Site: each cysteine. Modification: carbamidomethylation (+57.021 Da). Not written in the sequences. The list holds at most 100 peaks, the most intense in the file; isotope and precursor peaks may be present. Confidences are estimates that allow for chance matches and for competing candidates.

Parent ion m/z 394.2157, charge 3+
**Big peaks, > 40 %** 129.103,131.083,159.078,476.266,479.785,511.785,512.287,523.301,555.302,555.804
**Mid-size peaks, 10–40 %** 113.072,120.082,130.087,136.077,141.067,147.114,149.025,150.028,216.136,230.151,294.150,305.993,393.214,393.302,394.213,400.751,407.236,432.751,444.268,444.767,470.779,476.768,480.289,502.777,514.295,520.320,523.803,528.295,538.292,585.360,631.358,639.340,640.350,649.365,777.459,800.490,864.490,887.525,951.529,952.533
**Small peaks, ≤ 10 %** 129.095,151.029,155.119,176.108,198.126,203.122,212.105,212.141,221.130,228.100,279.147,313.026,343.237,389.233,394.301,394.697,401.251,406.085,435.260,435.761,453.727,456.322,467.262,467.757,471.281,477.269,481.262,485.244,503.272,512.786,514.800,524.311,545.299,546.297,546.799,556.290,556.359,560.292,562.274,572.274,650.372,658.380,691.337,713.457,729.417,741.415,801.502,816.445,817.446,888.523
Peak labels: 147.114 = y1 +K | 294.150 = y2 +M[Oxidation] | 407.236 = y3 +L | 520.320 = y4 +L | 649.365 = y5 +E | 777.459 = y6 +K | 389.233 = y6++ | 864.490 = y7 +S | 432.751 = y7++ | 951.529 = y8 +S | 476.266 = y8++ | 511.785 = y9++ +A | 555.302 = y10++ +S | 159.078 = b2 +AS | 129.103 = y1-H2O | 130.087 = y1-NH3 | 230.151 = y2-CH4SO | 343.237 = y3-CH4SO | 456.322 = y4-CH4SO | 631.358 = y5-H2O | 713.457 = y6-CH4SO | 800.490 = y7-CH4SO | 400.751 = y7-CH4SO++ | 887.525 = y8-CH4SO | 444.268 = y8-CH4SO++ | 467.262 = y8-H2O++ | 467.757 = y8-NH3++ | 479.785 = y9-CH4SO++ | 502.777 = y9-H2O++ | 503.272 = y9-NH3++ | 523.301 = y10-CH4SO++ | 546.297 = y10-H2O++ | 141.067 = b2-H2O | 212.105 = b3-H2O | 131.083 = a2 | 394.213 = precursor+++ | 198.126 = internal SK-H2O | 216.136 = internal SK | 401.251 = y7-CH4SO++ isotope | 444.767 = y8-CH4SO++ isotope | 476.768 = y8++ isotope | 477.269 = y8++ 2nd isotope | 480.289 = y9-CH4SO++ isotope | 512.287 = y9++ isotope | 512.786 = y9++ 2nd isotope | 523.803 = y10-CH4SO++ isotope | 546.799 = y10-H2O++ isotope | 555.804 = y10++ isotope | 650.372 = y5 isotope | 888.523 = y8-CH4SO isotope | 952.533 = y8 isotope
Potential peptides:
* ASASSKELLM[Oxidation]K | firm
Modified residues: oxidation on M10
Elemental formula: C49H89N13O18S
Intensity explained: 72%
Cleavages seen: 10 of 10
Measured neutral mass: 1179.625 Da
Order not shown by the fragments: none

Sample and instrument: Sample source (organism): Homo sapiens. Fragmentation used: HCD.